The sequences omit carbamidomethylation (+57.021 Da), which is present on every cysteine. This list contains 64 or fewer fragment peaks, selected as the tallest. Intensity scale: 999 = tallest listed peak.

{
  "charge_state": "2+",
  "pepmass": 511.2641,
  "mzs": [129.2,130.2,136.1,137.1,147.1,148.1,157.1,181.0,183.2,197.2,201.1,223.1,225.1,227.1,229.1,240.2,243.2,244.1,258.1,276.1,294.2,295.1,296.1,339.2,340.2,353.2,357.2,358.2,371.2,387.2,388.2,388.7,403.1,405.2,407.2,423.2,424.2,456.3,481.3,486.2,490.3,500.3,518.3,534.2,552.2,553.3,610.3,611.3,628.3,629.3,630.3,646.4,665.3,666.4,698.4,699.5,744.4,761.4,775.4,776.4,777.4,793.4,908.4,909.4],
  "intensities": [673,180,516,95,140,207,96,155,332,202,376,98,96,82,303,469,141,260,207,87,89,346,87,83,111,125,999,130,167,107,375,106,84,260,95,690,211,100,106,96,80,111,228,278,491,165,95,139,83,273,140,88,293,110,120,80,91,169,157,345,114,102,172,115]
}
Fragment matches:
y1 +E	148.1
y2 +F	295.1
y3 +K	423.2
y4 +E	552.2
y5 +L	665.3
y6 +Q	793.4
y7 +D	908.4
b2 +LD	229.1
b3 +Q	357.2
y3-H2O	405.2
y4-H2O	534.2
y6-H2O	775.4
y6-NH3	776.4
b3-H2O	339.2
b3-NH3	340.2
a2	201.1
b3+i	358.2
y3+i	424.2
y4+i	553.3
y5+i	666.4
y6-NH3+i	777.4
y7+i	909.4
Plausible peptides:
* LDQLEKFE, probability 99%
PTMs: none | Precursor error: +0.9 ppm | Share of listed intensity explained: 46% | Bonds covered: 7 of 7 | Protein match: NAD(P)H-quinone oxidoreductase subunit O (ndhO, Q117D1) | Protein positions: 65-72 | Organism: Trichodesmium erythraeum | Measured neutral mass: 1020.514 Da | Residues the ladder does not order: none

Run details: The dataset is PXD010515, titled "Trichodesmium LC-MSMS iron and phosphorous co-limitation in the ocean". The sample was prepared from Trichodesmium erythraeum IMS101. Recorded for this sample: strain: IMS101. Proteins were proteolysed with trypsin. Instrument used: Orbitrap Fusion. Expect fragment mass errors of up to 0.5 m/z.